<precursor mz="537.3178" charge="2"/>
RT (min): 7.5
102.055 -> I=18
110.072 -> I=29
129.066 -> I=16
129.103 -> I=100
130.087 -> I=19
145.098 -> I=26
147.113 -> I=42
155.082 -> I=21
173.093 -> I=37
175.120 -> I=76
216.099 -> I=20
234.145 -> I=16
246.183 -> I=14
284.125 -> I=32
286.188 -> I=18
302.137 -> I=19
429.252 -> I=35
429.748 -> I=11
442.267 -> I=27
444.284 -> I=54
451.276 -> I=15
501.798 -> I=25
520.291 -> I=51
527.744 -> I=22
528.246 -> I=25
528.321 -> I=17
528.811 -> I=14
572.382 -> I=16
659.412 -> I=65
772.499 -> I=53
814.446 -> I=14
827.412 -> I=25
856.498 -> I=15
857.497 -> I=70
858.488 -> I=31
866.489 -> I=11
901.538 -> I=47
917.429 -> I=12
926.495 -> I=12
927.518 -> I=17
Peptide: ATELSKPLSK
Estimated confidence: firm
Other possibilities: none
Molecular formula: C47H84N12O16; Error: +7.7 ppm; Intensity explained: 55%; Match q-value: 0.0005; Observed mass: 1072.621 Da
Fragment matches: 102.055 = Imm-E; 129.103 = y1-H2O; 130.087 = y1-NH3; 145.098 = a2; 147.113 = y1; 155.082 = b2-H2O; 173.093 = b2; 234.145 = y2; 284.125 = b3-H2O; 302.137 = b3; 442.267 = y8-H2O²⁺; 444.284 = y4; 451.276 = y8²⁺; 501.798 = y9²⁺; 572.382 = y5; 659.412 = y6; 772.499 = y7; 901.538 = y8; 927.518 = b9

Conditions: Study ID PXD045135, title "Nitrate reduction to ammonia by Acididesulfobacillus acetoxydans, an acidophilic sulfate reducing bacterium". Sample organism: Acididesulfobacillus acetoxydans. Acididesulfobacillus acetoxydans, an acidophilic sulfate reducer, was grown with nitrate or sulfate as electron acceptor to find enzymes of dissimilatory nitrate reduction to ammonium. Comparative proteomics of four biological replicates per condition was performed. Conditions of this sample: strain: DSM 29876; material: cells; medium: anoxic basal medium with glycerol and yeast extract; time: mid-exponential phase; treatment: sulfate as electron acceptor (20 mM sulfate). Digestion was done with trypsin. The measurements used Orbitrap Exploris 480 as the mass spectrometer and HCD for fragmentation.